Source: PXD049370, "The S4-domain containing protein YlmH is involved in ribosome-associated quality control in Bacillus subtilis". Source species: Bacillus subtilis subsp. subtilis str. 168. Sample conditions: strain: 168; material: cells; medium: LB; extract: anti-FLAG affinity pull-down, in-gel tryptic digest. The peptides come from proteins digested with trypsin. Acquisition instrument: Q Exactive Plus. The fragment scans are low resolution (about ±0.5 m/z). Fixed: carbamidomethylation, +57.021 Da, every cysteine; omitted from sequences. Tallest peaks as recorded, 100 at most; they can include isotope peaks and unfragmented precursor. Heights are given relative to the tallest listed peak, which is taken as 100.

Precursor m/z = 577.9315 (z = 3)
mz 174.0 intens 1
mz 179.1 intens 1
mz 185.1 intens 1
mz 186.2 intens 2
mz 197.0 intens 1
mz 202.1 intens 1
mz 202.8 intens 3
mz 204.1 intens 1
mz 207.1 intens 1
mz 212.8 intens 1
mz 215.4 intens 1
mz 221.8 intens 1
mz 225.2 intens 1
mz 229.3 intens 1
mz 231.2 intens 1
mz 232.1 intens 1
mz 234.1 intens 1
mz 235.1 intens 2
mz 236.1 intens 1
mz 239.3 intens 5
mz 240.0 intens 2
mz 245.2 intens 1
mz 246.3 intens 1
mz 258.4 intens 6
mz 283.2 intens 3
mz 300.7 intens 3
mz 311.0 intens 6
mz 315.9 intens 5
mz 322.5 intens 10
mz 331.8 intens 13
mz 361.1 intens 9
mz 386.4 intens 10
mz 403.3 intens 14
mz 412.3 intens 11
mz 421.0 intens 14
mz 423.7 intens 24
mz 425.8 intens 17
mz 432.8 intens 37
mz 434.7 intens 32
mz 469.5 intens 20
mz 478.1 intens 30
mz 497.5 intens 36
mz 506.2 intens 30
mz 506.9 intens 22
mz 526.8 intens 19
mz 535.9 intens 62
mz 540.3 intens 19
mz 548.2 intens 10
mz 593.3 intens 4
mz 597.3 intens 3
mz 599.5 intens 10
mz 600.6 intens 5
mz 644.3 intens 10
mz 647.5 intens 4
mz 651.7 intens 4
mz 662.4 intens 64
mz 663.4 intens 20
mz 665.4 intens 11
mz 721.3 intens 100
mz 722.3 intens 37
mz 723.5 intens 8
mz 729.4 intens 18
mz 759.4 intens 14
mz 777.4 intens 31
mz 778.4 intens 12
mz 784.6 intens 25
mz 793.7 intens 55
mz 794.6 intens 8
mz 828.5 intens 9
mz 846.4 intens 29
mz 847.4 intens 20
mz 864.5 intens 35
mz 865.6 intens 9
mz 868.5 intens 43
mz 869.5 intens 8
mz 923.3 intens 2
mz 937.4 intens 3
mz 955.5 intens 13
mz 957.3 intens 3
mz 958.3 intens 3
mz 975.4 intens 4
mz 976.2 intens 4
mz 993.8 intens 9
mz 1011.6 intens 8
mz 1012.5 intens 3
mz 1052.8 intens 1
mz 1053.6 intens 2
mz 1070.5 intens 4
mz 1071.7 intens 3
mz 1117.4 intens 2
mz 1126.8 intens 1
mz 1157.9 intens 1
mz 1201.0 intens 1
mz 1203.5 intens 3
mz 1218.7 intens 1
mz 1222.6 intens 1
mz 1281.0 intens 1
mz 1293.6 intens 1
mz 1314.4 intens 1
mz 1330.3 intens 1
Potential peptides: {"KQETAYFSDSN[Deamidated]GQQK": "fairly high"}
Modifications: deamidation on N11; Chemical formula: C73H110N20O29; Monoisotopic mass: 1730.7748 Da; Precursor mass error: -1.2 ppm; Explained intensity: 81%; Protein match: Heme-based aerotactic transducer HemAT (hemAT, O07621); Organism: Bacillus subtilis; Observed mass: 1730.773 Da; Order taken from the database: K1-E3, T4-Y6, S10-G12
What each peak is: 403.3 [y3] | 662.4 [y6] | 331.8 [y6²⁺] | 777.4 [y7] | 864.5 [y8] | 432.8 [y8²⁺] | 1011.6 [y9] | 506.2 [y9²⁺] | 386.4 [b3] | 721.3 [b6] | 361.1 [b6²⁺] | 868.5 [b7] | 434.7 [b7²⁺] | 955.5 [b8] | 478.1 [b8²⁺] | 1070.5 [b9] | 535.9 [b9²⁺] | 793.7 [b14²⁺] | 644.3 [y6-H2O] | 759.4 [y7-H2O] | 846.4 [y8-H2O] | 423.7 [y8-H2O²⁺] | 497.5 [y9-H2O²⁺] | 239.3 [b2-H2O] | 540.3 [b5-H2O] | 425.8 [b7-H2O²⁺] | 469.5 [b8-H2O²⁺] | 526.8 [b9-H2O²⁺] | 784.6 [b14-H2O²⁺] | 729.4 [b13²⁺ or y13-H2O²⁺] | 663.4 [y6+i] | 722.3 [b6+i] | 778.4 [y7+i] | 847.4 [y8-H2O+i] | 865.6 [y8+i] | 869.5 [b7+i] | 1012.5 [y9+i] | 1071.7 [b9+i]